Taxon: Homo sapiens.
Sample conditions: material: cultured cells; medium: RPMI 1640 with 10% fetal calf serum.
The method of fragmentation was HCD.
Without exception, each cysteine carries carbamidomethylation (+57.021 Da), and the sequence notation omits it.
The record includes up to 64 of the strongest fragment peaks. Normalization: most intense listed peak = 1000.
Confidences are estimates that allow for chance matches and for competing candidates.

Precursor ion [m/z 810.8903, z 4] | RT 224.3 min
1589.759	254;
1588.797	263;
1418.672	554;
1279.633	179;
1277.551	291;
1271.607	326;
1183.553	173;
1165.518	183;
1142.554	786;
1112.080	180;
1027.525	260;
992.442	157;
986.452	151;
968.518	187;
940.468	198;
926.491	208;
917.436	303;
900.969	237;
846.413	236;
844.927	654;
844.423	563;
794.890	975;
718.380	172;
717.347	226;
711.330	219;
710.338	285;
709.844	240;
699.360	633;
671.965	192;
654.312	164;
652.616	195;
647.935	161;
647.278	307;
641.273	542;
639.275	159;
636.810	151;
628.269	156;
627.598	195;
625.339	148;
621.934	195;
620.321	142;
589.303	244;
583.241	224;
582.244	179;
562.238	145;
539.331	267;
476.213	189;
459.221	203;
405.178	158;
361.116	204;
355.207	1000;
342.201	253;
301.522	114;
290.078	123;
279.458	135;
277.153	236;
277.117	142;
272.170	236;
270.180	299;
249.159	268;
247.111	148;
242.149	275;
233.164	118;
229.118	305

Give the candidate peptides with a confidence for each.
SAVM[Oxidation]ALQEACEAYLVGLFEDTNLCAIHAK (99%)

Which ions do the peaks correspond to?
242.149: int LQ, 247.111: int VM[Oxidation], 249.159: int YL-28, 270.180: int LVG, 277.117: int FE, 277.153: int YL, 290.078: int CE, 355.207: y3, 361.116: int EAC, 405.178: b4, 476.213: b5, 539.331: y5, 589.303: b6, 699.360: y6, 709.844: y12^2, 717.347: b7, 794.890: y14^2, 844.423: y15^2, 844.927: y15^2+i, 846.413: b8, 900.969: y16^2, 917.436: b9, 926.491: y8, 1027.525: y9, 1142.554: y10, 1271.607: y11, 1277.551: b12, 1418.672: y12, 1588.797: y14

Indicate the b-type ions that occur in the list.
b4, b5, b6, b7, b8, b9 and b12.